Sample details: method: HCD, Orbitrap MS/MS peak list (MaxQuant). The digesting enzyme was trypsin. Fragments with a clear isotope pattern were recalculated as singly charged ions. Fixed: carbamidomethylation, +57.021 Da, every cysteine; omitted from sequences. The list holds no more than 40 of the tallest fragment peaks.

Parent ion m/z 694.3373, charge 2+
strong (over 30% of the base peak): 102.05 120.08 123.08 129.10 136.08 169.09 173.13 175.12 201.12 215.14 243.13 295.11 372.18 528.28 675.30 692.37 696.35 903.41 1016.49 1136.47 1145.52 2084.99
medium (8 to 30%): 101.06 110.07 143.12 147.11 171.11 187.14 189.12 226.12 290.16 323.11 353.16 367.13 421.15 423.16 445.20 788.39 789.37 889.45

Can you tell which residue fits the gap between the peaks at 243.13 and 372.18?
A residue mass of 129.04, that of glutamate (E), matches the observed gap of 129.05.

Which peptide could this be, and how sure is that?
LEELDLDEQQR
Estimated probability: 99%

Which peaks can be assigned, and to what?
175.12 is y_1 | 675.30 is y_5 | 788.39 is y_6 | 903.41 is y_7 | 1016.49 is y_8 | 1145.52 is y_9 | 243.13 is b_2 | 372.18 is b_3 | 215.14 is a_2 | 102.05 is imm(E)

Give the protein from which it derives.
Dual specificity mitogen-activated protein kinase kinase 2 (Map2k2, Q63932, Mus musculus), residues 41 to 51.

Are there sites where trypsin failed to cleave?
No, none.

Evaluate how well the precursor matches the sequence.
Theoretical m/z 694.3386; mass error -1.9 ppm.

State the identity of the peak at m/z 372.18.
The m/z 372.18 peak is b_3, meaning the first 3 residues (LEE), charge 1+.